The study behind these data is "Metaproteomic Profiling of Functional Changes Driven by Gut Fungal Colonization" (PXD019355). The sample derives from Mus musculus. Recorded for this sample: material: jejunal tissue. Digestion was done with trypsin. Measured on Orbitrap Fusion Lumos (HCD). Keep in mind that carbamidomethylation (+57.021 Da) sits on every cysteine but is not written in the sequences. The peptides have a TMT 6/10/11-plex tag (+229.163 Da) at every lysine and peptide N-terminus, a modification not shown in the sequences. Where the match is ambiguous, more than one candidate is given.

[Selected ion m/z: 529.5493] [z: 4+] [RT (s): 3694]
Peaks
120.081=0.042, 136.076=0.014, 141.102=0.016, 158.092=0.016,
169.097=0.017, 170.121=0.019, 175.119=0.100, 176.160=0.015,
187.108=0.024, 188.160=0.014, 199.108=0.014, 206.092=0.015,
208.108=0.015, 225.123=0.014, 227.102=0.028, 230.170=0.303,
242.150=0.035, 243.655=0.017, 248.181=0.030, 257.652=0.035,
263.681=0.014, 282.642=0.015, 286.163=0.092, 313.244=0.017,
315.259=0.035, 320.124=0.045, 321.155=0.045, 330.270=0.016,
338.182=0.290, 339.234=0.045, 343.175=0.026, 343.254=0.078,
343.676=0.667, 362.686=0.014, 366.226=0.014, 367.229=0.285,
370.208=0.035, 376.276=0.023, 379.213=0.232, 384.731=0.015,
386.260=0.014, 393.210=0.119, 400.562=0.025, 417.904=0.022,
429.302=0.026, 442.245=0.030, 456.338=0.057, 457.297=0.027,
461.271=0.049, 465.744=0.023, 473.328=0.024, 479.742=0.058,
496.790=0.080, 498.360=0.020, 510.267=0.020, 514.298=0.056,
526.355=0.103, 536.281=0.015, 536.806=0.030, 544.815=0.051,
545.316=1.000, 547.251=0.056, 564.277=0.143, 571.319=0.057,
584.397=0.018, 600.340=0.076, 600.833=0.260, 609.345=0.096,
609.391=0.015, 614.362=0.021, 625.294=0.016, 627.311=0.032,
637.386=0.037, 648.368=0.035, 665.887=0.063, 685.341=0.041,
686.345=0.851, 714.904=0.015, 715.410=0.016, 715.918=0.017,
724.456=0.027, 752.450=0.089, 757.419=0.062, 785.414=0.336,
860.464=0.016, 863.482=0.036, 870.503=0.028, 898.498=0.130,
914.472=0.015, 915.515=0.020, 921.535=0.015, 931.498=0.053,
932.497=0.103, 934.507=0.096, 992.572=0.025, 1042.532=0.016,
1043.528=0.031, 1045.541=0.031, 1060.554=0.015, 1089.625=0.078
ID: HFGDVLQPAKPEYR
Posterior probability: 0.99
PTMs: only the fixed ones | Monoisotopic mass: 2114.1679 Da | Error: +0.1 ppm | Matched intensity: 77% | Organism: Mus musculus | Stretches of unproven order: P11-E12
Peak labels: 120.081 F immonium, 136.076 Y immonium, 141.102 int PA-CO, 158.092 y1-NH3, 169.097 int PA, 175.119 y1, 199.108 int PE-CO, 227.102 int PE, 230.170 tag ion, 242.150 int LQ, 257.652 b2²⁺, 282.642 y4²⁺, 286.163 b3²⁺, 320.124 int FGD, 321.155 y2-NH3, 338.182 y2, 339.234 a1, 343.676 b4²⁺, 367.229 b1, 393.210 b5²⁺, 429.302 int AK, 461.271 y5²⁺, 496.790 y6²⁺, 514.298 b2, 526.355 int PAK, 536.806 y7-NH3²⁺, 545.316 y7²⁺, 547.251 y4-NH3, 564.277 y4, 571.319 b3, 600.340 y8-H2O²⁺, 600.833 y8-NH3²⁺, 609.345 y8²⁺, 665.887 y9²⁺, 686.345 b4, 752.450 int PAKPE, 757.419 a5, 785.414 b5, 870.503 a6, 898.498 b6, 915.515 int PAKPEY, 921.535 y5, 992.572 y6, 1089.625 y7